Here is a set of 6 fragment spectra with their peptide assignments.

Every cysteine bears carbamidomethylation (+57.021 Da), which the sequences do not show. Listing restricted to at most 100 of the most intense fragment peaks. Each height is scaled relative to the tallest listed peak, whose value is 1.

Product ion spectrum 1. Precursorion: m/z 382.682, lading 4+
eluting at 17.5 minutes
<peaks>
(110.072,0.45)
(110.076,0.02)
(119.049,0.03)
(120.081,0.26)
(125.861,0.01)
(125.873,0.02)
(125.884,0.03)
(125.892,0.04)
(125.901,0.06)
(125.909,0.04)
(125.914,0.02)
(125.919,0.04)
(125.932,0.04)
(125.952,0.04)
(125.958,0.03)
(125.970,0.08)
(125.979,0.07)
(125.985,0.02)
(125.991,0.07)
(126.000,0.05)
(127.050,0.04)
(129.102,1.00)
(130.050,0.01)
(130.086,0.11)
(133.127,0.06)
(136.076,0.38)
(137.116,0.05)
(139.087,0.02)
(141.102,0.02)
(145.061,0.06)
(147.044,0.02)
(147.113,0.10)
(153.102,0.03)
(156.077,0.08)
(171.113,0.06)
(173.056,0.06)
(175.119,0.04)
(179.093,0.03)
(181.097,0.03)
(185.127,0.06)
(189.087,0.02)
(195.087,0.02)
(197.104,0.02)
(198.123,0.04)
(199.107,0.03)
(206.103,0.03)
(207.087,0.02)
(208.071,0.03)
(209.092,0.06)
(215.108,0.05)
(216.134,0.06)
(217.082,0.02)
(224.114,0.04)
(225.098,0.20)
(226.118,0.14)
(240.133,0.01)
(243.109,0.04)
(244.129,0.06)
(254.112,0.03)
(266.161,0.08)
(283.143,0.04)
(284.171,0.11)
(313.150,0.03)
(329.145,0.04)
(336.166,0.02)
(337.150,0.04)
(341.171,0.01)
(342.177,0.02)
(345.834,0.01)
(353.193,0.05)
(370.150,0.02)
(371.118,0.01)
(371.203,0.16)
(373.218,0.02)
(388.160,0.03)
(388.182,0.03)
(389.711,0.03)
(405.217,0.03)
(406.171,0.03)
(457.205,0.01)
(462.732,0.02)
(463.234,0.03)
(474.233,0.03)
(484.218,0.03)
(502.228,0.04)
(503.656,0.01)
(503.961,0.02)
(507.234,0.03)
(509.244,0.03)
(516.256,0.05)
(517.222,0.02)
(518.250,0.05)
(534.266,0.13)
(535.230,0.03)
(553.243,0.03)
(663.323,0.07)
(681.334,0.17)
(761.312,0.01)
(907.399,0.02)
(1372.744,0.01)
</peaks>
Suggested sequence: SKDGSEDKFYSHK
Probability correct: 0.99
Chemical formula: C66H98N18O24
Intensity explained: 56%
Bond coverage: 9 of 12
From protein: Phosphatidylinositol 3,4,5-trisphosphate 5-phosphatase 1 (INPP5D, Q92835)
Organism: Homo sapiens
Assignments: 147.11: y1 | 284.17: y2 | 371.20: y3 | 534.27: y4 | 681.33: y5 | 341.17: y5++ | 405.22: y6++ | 462.73: y7++ | 216.13: b2 | 388.18: b4 | 129.10: y1-H2O | 130.09: y1-NH3 | 266.16: y2-H2O | 353.19: y3-H2O | 516.26: y4-H2O | 663.32: y5-H2O | 518.25: y8-H2O++ | 198.12: b2-H2O | 199.11: b2-NH3 | 313.15: b3-H2O | 457.21: b5-H2O | 370.15: int. YSH-H2O | 388.16: int. YSH | 535.23: int. FYSH | 110.07: H immonium | 120.08: F immonium | 136.08: Y immonium

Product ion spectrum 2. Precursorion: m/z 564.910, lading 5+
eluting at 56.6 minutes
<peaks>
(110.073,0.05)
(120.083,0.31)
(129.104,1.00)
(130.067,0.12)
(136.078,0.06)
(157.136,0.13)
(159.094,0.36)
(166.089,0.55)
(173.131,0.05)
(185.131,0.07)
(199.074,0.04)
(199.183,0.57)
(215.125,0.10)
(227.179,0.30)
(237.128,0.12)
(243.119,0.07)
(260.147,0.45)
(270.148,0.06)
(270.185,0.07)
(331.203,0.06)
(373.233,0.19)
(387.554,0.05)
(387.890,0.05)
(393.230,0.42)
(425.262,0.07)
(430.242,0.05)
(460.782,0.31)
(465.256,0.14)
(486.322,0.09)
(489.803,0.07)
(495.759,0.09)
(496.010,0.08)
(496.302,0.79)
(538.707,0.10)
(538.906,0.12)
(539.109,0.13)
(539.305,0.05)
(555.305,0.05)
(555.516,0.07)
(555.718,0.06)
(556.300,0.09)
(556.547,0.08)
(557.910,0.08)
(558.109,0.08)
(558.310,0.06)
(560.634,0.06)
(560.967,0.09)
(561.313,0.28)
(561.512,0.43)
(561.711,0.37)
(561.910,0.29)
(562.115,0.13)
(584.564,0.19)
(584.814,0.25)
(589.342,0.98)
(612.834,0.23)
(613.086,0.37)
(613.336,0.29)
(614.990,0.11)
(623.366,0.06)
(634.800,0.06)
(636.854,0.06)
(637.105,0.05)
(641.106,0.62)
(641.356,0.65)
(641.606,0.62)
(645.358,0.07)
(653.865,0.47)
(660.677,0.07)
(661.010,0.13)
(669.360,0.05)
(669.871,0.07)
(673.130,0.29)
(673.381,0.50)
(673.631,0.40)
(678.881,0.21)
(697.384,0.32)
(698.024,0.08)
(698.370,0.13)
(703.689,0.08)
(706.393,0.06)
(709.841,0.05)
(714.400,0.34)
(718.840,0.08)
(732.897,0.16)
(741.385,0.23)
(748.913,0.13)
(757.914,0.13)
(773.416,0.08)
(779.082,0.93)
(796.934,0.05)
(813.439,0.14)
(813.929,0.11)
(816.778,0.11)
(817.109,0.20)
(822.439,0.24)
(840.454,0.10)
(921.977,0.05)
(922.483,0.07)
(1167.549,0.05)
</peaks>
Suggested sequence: MKLIILEHYSQASEWAAKYIRNR
Probability correct: 0.99
Chemical formula: C128H202N36O34S
Intensity explained: 57%
Bond coverage: 17 of 22
From protein: Glucosamine-6-phosphate deaminase 1 (GNPDA1, P46926)
Organism: Homo sapiens
Assignments: 425.26: y6++ | 460.78: y7++ | 496.30: y8++ | 331.20: y8+++ | 589.34: y9++ | 393.23: y9+++ | 653.87: y10++ | 697.38: y11++ | 465.26: y11+++ | 732.90: y12++ | 796.93: y13++ | 840.45: y14++ | 560.63: y14+++ | 921.98: y15++ | 614.99: y15+++ | 660.68: y16+++ | 703.69: y17+++ | 741.39: y18+++ | 779.08: y19+++ | 816.78: y20+++ | 538.71: y22^5 | 260.15: b2 | 373.23: b3 | 486.32: b4 | 489.80: b8++ | 678.88: b11++ | 714.40: b12++ | 757.91: b13++ | 822.44: b14++ | 243.12: b2-NH3 | 669.87: b11-H2O++ | 748.91: b13-H2O++ | 813.44: b14-H2O++ | 813.93: b14-NH3++ | 561.31: precursor-H2O^5 | 561.51: precursor-NH3^5 | 199.18: int. LI-CO | 227.18: int. LI | 110.07: H immonium | 136.08: Y immonium | 159.09: W immonium | 538.91: y22^5 isotope | 539.11: y22^5 2nd isotope | 539.31: y22^5 3rd isotope | 560.97: y14+++ isotope | 561.71: precursor-NH3^5 isotope | 561.91: precursor-NH3^5 2nd isotope | 562.12: precursor-NH3^5 3rd isotope | 661.01: y16+++ isotope | 817.11: y20+++ isotope | 922.48: y15++ isotope

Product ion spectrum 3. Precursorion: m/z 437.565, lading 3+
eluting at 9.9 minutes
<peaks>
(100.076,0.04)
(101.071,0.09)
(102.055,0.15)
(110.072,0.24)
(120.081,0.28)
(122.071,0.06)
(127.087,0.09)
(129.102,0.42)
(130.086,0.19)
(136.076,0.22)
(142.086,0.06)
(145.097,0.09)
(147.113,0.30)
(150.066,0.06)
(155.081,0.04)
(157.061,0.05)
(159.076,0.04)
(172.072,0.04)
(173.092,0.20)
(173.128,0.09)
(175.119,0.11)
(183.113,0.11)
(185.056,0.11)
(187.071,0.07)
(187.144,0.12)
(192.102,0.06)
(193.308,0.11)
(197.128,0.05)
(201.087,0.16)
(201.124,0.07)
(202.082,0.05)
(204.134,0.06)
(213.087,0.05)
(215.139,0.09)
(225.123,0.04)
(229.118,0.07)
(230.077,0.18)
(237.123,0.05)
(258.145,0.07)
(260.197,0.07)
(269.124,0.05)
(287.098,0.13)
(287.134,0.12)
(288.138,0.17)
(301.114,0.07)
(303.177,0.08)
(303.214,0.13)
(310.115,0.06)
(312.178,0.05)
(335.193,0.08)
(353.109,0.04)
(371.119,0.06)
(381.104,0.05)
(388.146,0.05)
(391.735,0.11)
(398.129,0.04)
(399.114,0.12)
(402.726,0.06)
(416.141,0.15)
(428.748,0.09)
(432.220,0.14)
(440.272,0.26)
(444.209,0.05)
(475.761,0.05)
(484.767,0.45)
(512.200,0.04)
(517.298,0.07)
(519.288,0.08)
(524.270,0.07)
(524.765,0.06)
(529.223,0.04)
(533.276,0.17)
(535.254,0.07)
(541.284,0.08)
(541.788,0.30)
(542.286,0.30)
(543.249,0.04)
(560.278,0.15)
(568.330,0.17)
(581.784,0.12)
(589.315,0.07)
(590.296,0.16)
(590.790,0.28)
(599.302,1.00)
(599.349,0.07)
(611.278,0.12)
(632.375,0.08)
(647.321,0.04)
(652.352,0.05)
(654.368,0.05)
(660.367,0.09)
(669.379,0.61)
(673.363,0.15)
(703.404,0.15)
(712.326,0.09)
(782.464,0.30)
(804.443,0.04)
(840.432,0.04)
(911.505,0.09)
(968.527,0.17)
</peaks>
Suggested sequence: LN[+0.9840]NGEITQHRK
Probability correct: 0.90
Alternatives: LNN[+0.9840]GEITQHRK, 0.10
Positional isomers that this scan does not fully resolve.
Chemical formula: C54H91N19O19
Intensity explained: 58%
Bond coverage: 10 of 10
From protein: C4b-binding protein alpha chain (C4BPA, P04003)
Organism: Homo sapiens
Assignments, assuming the first: 147.11: y1 | 303.21: y2 | 440.27: y3 | 568.33: y4 | 669.38: y5 | 335.19: y5++ | 782.46: y6 | 391.74: y6++ | 911.51: y7 | 968.53: y8 | 484.77: y8++ | 541.79: y9++ | 599.30: y10++ | 229.12: b2 | 529.22: b5 | 129.10: y1-H2O | 130.09: y1-NH3 | 652.35: y5-NH3 | 475.76: y8-H2O++ | 533.28: y9-NH3++ | 590.30: y10-H2O++ | 590.79: y10-NH3++ | 512.20: b5-NH3 | 201.12: a2 | 159.08: int. GE-CO | 172.07: int. NG | 187.07: int. GE | 187.14: int. IT-CO | 197.13: int. IT-H2O | 202.08: int. N[+0.9840]N-CO | 215.14: int. IT | 230.08: int. N[+0.9840]N | 287.10: int. N[+0.9840]NG | 301.11: int. NGE | 416.14: int. N[+0.9840]NGE | 101.07: Q immonium | 102.06: E immonium | 110.07: H immonium | 542.29: y9++ isotope

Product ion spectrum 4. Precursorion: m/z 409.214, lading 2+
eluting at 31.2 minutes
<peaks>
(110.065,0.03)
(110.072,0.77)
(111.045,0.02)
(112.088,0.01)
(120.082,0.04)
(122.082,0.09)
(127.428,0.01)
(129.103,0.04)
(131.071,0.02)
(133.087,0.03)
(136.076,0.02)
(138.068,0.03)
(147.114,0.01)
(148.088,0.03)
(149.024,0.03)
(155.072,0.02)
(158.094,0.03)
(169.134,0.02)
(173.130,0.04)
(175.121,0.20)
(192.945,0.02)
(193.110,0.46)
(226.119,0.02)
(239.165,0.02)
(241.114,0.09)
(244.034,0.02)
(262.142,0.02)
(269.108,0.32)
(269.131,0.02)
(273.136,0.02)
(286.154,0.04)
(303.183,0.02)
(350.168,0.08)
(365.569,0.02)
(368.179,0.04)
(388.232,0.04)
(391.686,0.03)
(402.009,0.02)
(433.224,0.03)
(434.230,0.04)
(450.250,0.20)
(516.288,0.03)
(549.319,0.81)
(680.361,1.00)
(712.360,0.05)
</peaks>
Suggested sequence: HMVFQR
Probability correct: 0.99
Chemical formula: C36H56N12O8S
Intensity explained: 74%
Bond coverage: 5 of 5
From protein: Patatin-like phospholipase domain-containing protein 6 (PNPLA6, Q8IY17)
Organism: Homo sapiens
Assignments: 175.12: y1 | 303.18: y2 | 450.25: y3 | 549.32: y4 | 680.36: y5 | 269.11: b2 | 368.18: b3 | 158.09: y1-NH3 | 286.15: y2-NH3 | 433.22: y3-NH3 | 350.17: b3-H2O | 241.11: a2 | 110.07: H immonium | 112.09: R-NH3 immonium | 120.08: F immonium

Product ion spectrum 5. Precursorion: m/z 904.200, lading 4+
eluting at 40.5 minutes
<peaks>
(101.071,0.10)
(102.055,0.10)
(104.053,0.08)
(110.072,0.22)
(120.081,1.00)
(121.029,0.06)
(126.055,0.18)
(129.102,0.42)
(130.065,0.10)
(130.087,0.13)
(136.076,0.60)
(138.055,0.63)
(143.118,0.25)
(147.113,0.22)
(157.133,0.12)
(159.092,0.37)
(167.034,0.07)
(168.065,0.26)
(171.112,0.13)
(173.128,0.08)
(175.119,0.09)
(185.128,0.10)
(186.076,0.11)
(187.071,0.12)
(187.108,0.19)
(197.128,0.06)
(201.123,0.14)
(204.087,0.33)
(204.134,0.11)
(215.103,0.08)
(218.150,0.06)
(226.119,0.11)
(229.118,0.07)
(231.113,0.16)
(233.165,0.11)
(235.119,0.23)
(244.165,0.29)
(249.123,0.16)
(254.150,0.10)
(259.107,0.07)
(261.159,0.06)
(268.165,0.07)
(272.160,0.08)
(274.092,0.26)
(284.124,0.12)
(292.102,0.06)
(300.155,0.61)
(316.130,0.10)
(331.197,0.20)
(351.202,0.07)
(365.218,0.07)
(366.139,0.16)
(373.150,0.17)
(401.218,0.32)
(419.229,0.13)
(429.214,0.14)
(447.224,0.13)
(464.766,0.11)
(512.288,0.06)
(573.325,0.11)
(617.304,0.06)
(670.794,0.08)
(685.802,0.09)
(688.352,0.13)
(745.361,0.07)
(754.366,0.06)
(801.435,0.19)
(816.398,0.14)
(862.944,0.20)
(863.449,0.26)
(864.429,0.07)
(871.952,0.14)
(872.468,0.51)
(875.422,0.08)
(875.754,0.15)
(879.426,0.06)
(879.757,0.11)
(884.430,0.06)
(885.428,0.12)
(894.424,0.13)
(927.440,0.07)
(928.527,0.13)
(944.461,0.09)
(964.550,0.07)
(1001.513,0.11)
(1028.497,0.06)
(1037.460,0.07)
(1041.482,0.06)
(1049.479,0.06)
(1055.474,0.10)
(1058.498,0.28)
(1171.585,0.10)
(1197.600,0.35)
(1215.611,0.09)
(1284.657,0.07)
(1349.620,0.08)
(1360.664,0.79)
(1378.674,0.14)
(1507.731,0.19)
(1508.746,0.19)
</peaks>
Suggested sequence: HHFPRHPNVFGFCRADLFYDVEALDLESPK
Probability correct: 0.90
Chemical formula: C166H237N45O45S
Intensity explained: 43%
Bond coverage: 11 of 29
From protein: Histidine-rich glycoprotein (HRG, P04196)
Organism: Homo sapiens
Assignments: 147.11: y1 | 244.17: y2 | 331.20: y3 | 573.33: y5 | 688.35: y6 | 801.44: y7 | 401.22: y7++ | 872.47: y8 | 1001.51: y9 | 1215.61: y11 | 1378.67: y12 | 864.43: y22+++ | 129.10: y1-H2O | 130.09: y1-NH3 | 1197.60: y11-H2O | 1360.66: y12-H2O | 1507.73: y13-H2O | 754.37: y13-H2O++ | 300.16: int. ADL | 447.22: int. ADLF | 102.06: E immonium | 110.07: H immonium | 120.08: F immonium | 136.08: Y immonium | 1508.75: y13-H2O isotope

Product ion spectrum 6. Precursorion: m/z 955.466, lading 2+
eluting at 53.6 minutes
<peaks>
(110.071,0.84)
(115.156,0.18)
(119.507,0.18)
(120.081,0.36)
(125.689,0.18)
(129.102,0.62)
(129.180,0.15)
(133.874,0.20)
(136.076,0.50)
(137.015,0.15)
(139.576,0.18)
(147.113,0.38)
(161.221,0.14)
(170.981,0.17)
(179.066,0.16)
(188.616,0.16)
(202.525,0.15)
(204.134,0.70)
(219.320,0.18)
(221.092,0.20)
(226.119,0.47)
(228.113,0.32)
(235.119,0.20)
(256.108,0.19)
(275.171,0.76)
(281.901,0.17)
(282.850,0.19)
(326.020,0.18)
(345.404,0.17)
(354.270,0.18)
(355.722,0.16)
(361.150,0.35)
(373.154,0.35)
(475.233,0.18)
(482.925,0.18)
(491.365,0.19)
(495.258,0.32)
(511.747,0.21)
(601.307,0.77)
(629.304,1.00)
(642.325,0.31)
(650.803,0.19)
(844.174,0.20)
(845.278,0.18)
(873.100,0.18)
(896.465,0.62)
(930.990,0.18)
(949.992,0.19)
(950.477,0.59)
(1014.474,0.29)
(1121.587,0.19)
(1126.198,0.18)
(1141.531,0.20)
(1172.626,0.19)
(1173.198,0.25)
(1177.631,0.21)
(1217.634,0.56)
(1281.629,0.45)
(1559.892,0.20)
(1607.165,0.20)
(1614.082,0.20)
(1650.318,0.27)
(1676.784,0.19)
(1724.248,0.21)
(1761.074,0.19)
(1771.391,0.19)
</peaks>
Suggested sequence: YGLSAHPVAPQM[+15.9949]FGYAGK
Probability correct: 0.99
Chemical formula: C88H128N22O24S
Intensity explained: 51%
Bond coverage: 9 of 17
From protein: Sterol carrier protein 2 (SCP2, P22307)
Organism: Homo sapiens
Assignments: 147.11: y1 | 204.13: y2 | 275.17: y3 | 495.26: y5 | 642.33: y6 | 1014.47: y9 | 1281.63: y12 | 221.09: b2 | 629.30: b6 | 896.47: b9 | 1121.59: b11 | 129.10: y1-H2O | 950.48: y9-CH4SO | 1217.63: y12-CH4SO | 601.31: a6 | 373.15: int. PQM[+15.9949] | 110.07: H immonium | 120.08: F immonium | 136.08: Y immonium

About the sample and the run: The biological material was derived from Homo sapiens. The peptides result from digestion with trypsin. Fragmentation: HCD.